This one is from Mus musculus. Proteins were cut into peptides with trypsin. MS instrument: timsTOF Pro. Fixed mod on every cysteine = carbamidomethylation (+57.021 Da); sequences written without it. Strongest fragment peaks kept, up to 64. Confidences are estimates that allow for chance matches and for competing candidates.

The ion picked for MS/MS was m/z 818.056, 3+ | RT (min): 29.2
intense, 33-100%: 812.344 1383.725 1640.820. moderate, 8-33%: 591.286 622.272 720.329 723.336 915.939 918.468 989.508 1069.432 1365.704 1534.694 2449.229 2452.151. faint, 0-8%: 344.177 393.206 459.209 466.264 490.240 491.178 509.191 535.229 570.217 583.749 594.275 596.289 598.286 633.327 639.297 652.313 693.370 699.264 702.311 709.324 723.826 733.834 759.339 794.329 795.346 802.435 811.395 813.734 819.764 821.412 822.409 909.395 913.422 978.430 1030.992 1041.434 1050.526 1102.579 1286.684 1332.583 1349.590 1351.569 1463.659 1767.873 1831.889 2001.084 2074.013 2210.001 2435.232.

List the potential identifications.
IETDYW(+3.99)PCPPSLAVVETEWR
Confidence in the match: 90%

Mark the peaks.
  1383.725 y12
  1640.820 y14
  812.344 b6
  720.329 y5
  2452.151 precursor
  918.468 y7
  1534.694 b13
  622.272 b5
  989.508 y8
  591.286 y4
  1069.432 b8
  1365.704 y12-H2O
  915.939 y15^2+
  594.275 a5
  1463.659 b12
  1332.583 b11-H2O
  490.240 y3
  459.209 b4
  570.217 internal TDYW(+3.99)
  1286.684 y11
  466.264 internal PPSLA
  2210.001 y18
  1102.579 y9
  702.311 y5-H2O
  652.313 internal PCPPSL
  509.191 internal ETDY
  1041.434 a8
  794.329 b6-H2O
  344.177 b3
  909.395 b7

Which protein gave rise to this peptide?
Dematin (Dmtn, Q9WV69), residues 187 to 206.